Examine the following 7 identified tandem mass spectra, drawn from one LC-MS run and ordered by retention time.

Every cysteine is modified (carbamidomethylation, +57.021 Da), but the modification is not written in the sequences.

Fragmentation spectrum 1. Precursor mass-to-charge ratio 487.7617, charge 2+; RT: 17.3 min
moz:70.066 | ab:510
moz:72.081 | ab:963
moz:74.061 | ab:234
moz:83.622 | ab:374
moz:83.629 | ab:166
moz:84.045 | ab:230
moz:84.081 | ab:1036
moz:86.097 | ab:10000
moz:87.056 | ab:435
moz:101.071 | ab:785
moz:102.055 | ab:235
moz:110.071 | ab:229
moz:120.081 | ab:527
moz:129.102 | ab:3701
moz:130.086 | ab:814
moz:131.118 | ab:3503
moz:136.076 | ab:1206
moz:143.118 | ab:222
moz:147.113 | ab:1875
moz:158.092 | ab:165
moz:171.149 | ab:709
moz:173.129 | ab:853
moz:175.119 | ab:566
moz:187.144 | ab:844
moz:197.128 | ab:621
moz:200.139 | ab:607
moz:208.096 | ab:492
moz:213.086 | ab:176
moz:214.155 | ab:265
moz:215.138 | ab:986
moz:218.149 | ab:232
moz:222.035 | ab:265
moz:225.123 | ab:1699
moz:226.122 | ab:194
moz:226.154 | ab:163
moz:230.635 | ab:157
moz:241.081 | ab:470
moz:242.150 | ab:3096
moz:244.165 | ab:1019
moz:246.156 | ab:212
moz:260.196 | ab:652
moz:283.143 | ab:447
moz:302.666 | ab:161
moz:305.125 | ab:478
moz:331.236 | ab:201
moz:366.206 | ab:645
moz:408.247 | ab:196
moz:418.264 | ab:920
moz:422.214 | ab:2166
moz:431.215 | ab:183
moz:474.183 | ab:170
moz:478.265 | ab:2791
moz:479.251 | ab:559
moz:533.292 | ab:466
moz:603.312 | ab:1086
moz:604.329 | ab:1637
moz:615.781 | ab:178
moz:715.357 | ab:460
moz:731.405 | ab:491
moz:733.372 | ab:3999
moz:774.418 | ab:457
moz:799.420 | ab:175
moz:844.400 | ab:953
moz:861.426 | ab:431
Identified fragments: 147.11 (y1); 260.20 (y2); 331.24 (y3); 418.26 (y4); 533.29 (y5); 604.33 (y6); 302.67 (y6^2); 733.37 (y7); 861.43 (y8); 431.22 (y8^2); 242.15 (b2); 129.10 (y1-18); 130.09 (y1-17); 715.36 (y7-18); 844.40 (y8-17); 422.21 (y8-18^2); 225.12 (b2-17); 214.16 (a2); 479.25 (precursor-17^2); 84.05 (E-18 immonium); 84.08 (K-17 immonium); 86.10 (L/I immonium); 101.07 (Q immonium); 102.06 (E immonium)
Interpretation: LQEADSALK (confidence 0.99)
Modified residues: none | Formula: C41H71N11O16 | Calculated monoisotopic mass: 973.5080 Da | Intensity explained: 60%

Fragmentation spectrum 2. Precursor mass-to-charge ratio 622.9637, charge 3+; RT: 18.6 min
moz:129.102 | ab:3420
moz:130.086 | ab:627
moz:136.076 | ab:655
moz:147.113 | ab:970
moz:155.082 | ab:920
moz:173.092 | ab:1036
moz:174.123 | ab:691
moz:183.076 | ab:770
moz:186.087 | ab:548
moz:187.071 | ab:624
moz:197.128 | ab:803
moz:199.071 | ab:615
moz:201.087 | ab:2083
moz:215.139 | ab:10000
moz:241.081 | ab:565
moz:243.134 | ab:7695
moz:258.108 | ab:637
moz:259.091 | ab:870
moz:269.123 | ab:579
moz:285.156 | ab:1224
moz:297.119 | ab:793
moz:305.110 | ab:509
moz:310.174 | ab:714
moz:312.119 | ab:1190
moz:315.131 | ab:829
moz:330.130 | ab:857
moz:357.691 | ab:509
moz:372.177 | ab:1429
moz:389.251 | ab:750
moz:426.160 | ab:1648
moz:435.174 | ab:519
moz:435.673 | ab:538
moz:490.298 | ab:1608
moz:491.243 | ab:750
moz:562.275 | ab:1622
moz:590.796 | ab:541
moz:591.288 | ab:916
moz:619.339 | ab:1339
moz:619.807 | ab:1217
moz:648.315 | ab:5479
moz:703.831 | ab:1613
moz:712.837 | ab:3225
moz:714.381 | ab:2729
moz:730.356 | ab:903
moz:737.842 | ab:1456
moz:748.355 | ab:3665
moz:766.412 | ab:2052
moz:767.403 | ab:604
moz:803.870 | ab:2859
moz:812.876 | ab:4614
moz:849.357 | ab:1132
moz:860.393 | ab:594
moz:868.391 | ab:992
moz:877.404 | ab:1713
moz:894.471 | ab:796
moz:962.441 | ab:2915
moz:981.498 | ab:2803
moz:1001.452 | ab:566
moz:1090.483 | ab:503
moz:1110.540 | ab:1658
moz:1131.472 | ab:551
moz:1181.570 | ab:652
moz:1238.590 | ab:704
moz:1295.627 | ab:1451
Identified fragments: 147.11 (y1); 389.25 (y3); 490.30 (y4); 619.34 (y5); 310.17 (y5^2); 766.41 (y6); 894.47 (y7); 981.50 (y8); 1110.54 (y9); 1181.57 (y10); 591.29 (y10^2); 1238.59 (y11); 619.81 (y11^2); 1295.63 (y12); 648.32 (y12^2); 712.84 (y13^2); 748.36 (y14^2); 812.88 (y15^2); 877.40 (y16^2); 243.13 (b2); 372.18 (b3); 129.10 (y1-18); 130.09 (y1-17); 703.83 (y13-18^2); 803.87 (y15-18^2); 868.39 (y16-18^2); 215.14 (a2); 173.09 (EA-28 internal); 183.08 (EA-18 internal); 186.09 (GGA internal); 187.07 (EG internal); 201.09 (EA internal); 241.08 (EE-18 internal); 258.11 (AEG internal); 259.09 (EE internal); 312.12 (EEA-18 internal); 315.13 (AEGG internal); 330.13 (EEA internal)
Interpretation: LEEAEGGAESQFETNKK (confidence 0.99)
Modified residues: none | Formula: C78H123N21O32 | Calculated monoisotopic mass: 1865.8643 Da | Intensity explained: 75%

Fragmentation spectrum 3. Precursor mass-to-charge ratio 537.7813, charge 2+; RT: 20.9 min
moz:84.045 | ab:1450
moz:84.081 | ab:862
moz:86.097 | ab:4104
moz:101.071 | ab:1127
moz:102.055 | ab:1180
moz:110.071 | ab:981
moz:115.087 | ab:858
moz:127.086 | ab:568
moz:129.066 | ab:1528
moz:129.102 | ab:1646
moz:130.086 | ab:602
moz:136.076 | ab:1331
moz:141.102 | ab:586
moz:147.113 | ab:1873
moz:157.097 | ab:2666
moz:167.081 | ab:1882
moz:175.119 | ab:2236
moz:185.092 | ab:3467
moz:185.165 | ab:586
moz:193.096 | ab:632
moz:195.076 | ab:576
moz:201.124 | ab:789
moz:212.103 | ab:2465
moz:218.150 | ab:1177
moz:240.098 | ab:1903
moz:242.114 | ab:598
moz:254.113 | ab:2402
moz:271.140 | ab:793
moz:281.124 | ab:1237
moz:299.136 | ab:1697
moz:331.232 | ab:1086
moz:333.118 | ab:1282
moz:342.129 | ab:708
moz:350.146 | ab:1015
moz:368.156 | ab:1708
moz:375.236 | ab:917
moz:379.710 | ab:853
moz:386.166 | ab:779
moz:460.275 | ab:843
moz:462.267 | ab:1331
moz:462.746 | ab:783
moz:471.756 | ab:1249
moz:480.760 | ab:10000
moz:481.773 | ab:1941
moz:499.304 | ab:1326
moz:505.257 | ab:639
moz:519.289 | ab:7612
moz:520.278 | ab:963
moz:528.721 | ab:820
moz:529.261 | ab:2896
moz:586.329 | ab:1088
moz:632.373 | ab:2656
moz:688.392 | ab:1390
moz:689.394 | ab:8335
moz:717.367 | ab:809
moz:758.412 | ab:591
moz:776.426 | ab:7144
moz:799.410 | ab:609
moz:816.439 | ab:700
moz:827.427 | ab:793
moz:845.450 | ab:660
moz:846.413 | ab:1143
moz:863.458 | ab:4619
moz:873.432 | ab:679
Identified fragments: 175.12 (y1); 375.24 (y3); 462.27 (y4); 519.29 (y5); 632.37 (y6); 689.39 (y7); 776.43 (y8); 863.46 (y9); 480.76 (y10^2); 212.10 (b3); 299.14 (b4); 386.17 (b5); 758.41 (y8-18); 379.71 (y8-18^2); 845.45 (y9-18); 471.76 (y10-18^2); 281.12 (b4-18); 368.16 (b5-18); 271.14 (a4); 157.10 (PS-28 internal); 167.08 (PS-18 internal); 185.09 (PS internal); 201.12 (SL internal); 242.11 (GPS internal); 86.10 (L/I immonium)
Interpretation: GGPSSGLGSSLR (confidence 0.99)
Modified residues: none | Formula: C43H75N15O17 | Calculated monoisotopic mass: 1073.5465 Da | Intensity explained: 62%

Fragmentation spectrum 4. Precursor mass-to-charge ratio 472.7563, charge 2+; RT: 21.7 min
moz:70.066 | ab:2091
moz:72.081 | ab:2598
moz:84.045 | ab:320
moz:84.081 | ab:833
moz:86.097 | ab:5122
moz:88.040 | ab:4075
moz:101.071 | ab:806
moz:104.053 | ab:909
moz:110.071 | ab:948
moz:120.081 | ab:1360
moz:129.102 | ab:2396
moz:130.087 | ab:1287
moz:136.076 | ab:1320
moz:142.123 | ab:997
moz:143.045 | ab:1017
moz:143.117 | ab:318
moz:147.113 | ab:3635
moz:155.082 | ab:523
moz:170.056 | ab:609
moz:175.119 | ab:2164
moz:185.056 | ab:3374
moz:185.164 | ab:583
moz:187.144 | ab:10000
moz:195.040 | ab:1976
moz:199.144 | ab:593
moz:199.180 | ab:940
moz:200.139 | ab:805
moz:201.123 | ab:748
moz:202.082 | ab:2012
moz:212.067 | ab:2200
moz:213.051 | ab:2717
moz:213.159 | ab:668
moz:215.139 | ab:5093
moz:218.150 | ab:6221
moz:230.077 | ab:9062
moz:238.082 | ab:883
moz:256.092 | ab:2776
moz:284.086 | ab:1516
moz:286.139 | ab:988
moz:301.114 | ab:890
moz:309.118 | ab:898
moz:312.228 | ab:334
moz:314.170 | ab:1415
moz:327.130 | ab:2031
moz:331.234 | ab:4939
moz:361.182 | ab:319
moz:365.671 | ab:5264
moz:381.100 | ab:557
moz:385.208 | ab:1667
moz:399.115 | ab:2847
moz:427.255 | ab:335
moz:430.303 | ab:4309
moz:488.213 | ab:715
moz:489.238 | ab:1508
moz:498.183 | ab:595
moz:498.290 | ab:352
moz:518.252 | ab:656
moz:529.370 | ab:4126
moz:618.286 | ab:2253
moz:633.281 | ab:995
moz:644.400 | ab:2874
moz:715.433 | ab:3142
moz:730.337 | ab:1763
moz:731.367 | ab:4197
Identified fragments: 147.11 (y1); 218.15 (y2); 331.23 (y3); 430.30 (y4); 529.37 (y5); 644.40 (y6); 715.43 (y7); 230.08 (b2); 301.11 (b3); 129.10 (y1-18); 130.09 (y1-17); 200.14 (y2-18); 201.12 (y2-17); 212.07 (b2-18); 213.05 (b2-17); 284.09 (b3-17); 399.12 (b4-17); 498.18 (b5-17); 88.04 (a1); 202.08 (a2); 185.16 (VI-28 internal); 199.14 (VV internal); 213.16 (VI internal); 286.14 (ADV internal); 312.23 (VVI internal); 314.17 (DVV internal); 385.21 (ADVV internal); 427.26 (DVVI internal); 72.08 (V immonium); 84.08 (K-17 immonium); 86.10 (L/I immonium)
Interpretation: DNADVVIAK (confidence 0.99)
Modified residues: none | Formula: C40H69N11O15 | Calculated monoisotopic mass: 943.4975 Da | Intensity explained: 56%
Likely co-fragmented peptide: TLLEQADR [z=2] - 175.12 (y1); 215.14 (b2); 361.18 (y3); 489.24 (y4); 618.29 (y5); 731.37 (y6)

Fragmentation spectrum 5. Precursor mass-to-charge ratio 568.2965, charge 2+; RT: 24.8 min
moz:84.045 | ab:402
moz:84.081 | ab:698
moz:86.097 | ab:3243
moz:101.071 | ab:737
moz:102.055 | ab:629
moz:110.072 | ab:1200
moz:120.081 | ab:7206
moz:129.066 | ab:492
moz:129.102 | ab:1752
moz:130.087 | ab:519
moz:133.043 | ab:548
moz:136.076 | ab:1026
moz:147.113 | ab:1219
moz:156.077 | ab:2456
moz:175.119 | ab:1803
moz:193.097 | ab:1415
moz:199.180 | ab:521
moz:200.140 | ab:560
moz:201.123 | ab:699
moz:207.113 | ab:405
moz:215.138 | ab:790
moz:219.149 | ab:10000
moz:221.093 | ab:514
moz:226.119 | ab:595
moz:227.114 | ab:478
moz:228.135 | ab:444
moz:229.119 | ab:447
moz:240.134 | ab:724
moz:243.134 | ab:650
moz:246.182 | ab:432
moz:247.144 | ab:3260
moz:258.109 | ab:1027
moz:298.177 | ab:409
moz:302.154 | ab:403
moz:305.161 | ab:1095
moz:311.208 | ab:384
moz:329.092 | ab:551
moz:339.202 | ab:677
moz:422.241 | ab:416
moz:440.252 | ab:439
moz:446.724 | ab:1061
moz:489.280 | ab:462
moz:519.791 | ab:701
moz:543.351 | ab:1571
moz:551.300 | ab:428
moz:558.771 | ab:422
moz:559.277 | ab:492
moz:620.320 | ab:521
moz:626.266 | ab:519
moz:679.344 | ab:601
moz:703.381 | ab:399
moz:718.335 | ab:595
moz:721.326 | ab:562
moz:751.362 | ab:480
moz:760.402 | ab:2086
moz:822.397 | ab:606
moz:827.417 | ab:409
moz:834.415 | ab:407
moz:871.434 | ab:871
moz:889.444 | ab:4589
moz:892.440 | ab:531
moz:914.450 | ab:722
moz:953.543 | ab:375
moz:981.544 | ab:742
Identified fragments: 147.11 (y1); 246.18 (y2); 543.35 (y5); 703.38 (y6); 760.40 (y7); 889.44 (y8); 247.14 (b2); 129.10 (y1-18); 130.09 (y1-17); 871.43 (y8-18); 219.15 (a2); 201.12 (TV internal); 229.12 (VE internal); 298.18 (PTV internal); 84.05 (E-18 immonium); 84.08 (K-17 immonium); 102.06 (E immonium); 120.08 (F immonium); 133.04 (C(cam) immonium)
Interpretation: FVEGCPTVVK (confidence 0.99)
Modified residues: only the fixed ones | Formula: C51H82N12O15S | Calculated monoisotopic mass: 1134.5743 Da | Intensity explained: 53%

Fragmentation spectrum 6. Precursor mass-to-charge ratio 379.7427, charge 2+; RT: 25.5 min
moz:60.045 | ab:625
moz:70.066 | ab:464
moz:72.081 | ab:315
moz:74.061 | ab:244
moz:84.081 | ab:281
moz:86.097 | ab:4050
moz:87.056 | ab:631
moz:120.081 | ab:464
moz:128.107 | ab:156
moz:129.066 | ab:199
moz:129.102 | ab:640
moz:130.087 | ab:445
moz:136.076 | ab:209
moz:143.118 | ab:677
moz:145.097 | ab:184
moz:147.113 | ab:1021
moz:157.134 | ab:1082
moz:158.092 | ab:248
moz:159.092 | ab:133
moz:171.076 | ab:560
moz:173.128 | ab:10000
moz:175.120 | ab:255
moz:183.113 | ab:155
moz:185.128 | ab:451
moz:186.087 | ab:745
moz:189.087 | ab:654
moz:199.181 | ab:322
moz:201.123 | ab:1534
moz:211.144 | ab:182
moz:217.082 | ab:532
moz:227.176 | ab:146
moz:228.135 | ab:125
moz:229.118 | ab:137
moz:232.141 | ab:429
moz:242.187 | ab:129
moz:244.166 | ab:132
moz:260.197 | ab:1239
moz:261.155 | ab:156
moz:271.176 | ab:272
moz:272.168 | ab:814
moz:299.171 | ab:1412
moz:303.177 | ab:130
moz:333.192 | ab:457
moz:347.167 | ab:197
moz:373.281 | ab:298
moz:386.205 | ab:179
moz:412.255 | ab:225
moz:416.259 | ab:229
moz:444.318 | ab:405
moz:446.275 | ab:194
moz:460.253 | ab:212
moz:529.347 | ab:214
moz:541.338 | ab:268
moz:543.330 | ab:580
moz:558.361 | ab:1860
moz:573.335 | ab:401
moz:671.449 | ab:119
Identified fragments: 147.11 (y1); 260.20 (y2); 373.28 (y3); 444.32 (y4); 558.36 (y5); 671.45 (y6); 201.12 (b2); 386.21 (b4); 129.10 (y1-18); 130.09 (y1-17); 242.19 (y2-18); 541.34 (y5-17); 183.11 (b2-18); 60.05 (a1); 173.13 (a2); 157.13 (AI-28 internal); 158.09 (NA-28 internal); 185.13 (AI internal); 186.09 (NA internal); 199.18 (II-28 internal); 227.18 (II internal); 228.14 (LN internal); 299.17 (LNA internal); 412.26 (LNAI internal); 84.08 (K-17 immonium); 86.10 (L/I immonium); 87.06 (N immonium)
Interpretation: SLNAIIK (confidence 0.99)
Modified residues: none | Formula: C34H63N9O10 | Calculated monoisotopic mass: 757.4698 Da | Intensity explained: 75%

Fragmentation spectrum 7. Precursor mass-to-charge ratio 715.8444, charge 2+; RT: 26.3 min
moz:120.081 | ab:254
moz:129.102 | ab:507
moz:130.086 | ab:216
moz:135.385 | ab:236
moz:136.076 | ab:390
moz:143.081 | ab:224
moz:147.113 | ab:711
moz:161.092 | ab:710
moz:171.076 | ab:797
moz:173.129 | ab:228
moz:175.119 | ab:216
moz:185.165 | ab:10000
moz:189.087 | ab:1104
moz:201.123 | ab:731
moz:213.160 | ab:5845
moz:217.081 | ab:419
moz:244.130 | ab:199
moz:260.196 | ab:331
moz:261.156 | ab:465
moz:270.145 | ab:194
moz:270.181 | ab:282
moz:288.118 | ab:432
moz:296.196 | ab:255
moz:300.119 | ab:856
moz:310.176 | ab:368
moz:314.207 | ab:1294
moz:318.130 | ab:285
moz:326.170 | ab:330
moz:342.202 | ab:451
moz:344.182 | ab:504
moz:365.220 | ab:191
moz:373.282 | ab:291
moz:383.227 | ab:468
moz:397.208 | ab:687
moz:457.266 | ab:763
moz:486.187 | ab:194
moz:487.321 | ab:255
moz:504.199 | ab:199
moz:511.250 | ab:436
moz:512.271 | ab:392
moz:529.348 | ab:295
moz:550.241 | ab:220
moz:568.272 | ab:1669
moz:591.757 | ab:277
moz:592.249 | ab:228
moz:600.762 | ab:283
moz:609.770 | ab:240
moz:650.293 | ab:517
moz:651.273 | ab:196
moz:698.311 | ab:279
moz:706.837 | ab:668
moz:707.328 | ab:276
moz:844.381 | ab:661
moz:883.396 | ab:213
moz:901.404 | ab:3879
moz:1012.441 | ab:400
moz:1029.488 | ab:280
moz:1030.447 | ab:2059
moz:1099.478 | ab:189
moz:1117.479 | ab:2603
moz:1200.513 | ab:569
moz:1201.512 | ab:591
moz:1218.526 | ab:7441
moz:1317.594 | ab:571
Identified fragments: 147.11 (y1); 310.18 (y2); 397.21 (y3); 511.25 (y4); 568.27 (y5); 844.38 (y7); 901.40 (y8); 1030.45 (y9); 1117.48 (y10); 1218.53 (y11); 609.77 (y11^2); 1317.59 (y12); 213.16 (b2); 314.21 (b3); 129.10 (y1-18); 130.09 (y1-17); 698.31 (y6-17); 883.40 (y8-18); 1012.44 (y9-18); 1099.48 (y10-18); 550.24 (y10-18^2); 1200.51 (y11-18); 600.76 (y11-18^2); 650.29 (y12-18^2); 296.20 (b3-18); 383.23 (b4-18); 512.27 (b5-18); 185.17 (a2); 706.84 (precursor-18^2); 707.33 (precursor-17^2); 161.09 (TS-28 internal); 171.08 (TS-18 internal); 173.13 (VT-28 internal); 189.09 (TS internal); 201.12 (VT internal); 217.08 (SE internal); 300.12 (TSE-18 internal); 318.13 (TSE internal); 120.08 (F immonium); 136.08 (Y immonium); 1201.51 (y11-18 isotope)
Interpretation: IVTSEGEFGNSYK (confidence 0.99)
Modified residues: none | Formula: C63H95N15O23 | Calculated monoisotopic mass: 1429.6725 Da | Intensity explained: 88%

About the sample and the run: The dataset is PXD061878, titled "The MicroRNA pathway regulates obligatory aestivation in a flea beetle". This one is from Psylliodes chrysocephalus. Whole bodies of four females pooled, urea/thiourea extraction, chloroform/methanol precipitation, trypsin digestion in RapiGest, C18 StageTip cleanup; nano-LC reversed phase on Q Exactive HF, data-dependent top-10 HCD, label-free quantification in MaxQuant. Sample details: material: whole body, adult females (pool of 4). Peptides were generated by digestion with trypsin. MS/MS fragmentation: HCD.